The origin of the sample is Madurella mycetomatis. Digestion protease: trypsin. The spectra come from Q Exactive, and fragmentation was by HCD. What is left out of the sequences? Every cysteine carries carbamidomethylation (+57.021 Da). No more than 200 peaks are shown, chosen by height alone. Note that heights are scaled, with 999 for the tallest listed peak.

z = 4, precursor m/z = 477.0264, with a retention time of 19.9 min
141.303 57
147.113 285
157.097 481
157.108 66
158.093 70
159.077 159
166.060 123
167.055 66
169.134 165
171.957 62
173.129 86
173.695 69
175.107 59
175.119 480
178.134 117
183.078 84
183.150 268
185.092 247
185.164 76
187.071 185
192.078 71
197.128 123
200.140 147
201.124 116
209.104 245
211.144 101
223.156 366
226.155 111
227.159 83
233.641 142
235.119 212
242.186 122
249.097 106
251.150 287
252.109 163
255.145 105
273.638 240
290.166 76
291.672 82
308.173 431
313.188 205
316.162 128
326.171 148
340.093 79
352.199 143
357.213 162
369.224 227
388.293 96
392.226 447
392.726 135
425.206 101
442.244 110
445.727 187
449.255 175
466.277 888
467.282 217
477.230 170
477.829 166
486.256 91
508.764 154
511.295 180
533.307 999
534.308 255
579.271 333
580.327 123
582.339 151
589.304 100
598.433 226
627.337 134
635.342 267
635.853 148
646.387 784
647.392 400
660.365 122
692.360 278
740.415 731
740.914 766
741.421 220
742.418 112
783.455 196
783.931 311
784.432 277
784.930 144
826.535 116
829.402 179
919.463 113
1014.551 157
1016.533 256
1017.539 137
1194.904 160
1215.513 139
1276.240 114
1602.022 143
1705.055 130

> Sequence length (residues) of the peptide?
Length: 17 residues.

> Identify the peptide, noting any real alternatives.
IKPSPLPRPTTHNPPPR, probability 99%

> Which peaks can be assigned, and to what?
  157.108 y1-H2O
  158.093 y1-NH3
  175.119 y1
  233.641 y4++
  242.186 b2
  255.145 y2-NH3
  313.188 internal KPS
  352.199 y3-NH3
  369.224 y3
  449.255 y4-NH3
  466.277 y4
  467.282 y4 isotope
  508.764 y9++
  580.327 y5
  635.342 y11++
  740.415 y13++
  740.914 y13++ isotope
  741.421 y13++ 2nd isotope
  783.931 y14++
  784.432 y14++ isotope
  784.930 y14++ 2nd isotope
  919.463 y8
  1016.533 y9
  1017.539 y9 isotope

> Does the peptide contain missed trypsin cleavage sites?
No missed sites.

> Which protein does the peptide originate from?
ATP citrate synthase (MMYC01_202378, A0A175W915), residues 25 to 41.